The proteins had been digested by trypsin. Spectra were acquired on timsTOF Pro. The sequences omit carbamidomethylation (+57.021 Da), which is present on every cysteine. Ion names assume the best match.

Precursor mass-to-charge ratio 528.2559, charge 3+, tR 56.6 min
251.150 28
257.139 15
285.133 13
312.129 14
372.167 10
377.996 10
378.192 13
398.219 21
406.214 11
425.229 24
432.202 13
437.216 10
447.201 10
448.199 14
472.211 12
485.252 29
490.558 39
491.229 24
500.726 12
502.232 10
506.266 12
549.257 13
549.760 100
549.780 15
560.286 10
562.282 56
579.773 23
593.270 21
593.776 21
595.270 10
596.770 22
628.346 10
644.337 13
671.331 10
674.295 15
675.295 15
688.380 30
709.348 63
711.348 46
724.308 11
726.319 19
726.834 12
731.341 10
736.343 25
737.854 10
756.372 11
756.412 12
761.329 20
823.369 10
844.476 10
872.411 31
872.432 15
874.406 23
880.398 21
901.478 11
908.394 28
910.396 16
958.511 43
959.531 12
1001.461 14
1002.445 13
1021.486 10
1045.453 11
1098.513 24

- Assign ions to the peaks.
  251.150 b2, 257.139 internal HF-CO, 285.133 internal HF, 372.167 internal HFS, 398.219 b3, 425.229 y3, 432.202 internal FHF, 448.199 internal YFH, 485.252 b4, 490.558 y11+++, 502.232 b8-H2O++, 549.760 y8++, 562.282 y4, 579.773 b9++, 593.270 y9++, 593.776 y9++ M+1, 595.270 internal YFHF, 674.295 internal PEYFH, 709.348 y5, 711.348 b6, 726.319 y11-H2O++, 726.834 y11-NH3++, 872.411 y6, 874.406 b7, 1001.461 y7, 1021.486 b8, 1098.513 y8

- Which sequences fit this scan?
  IHFSPEYFHFMK 99%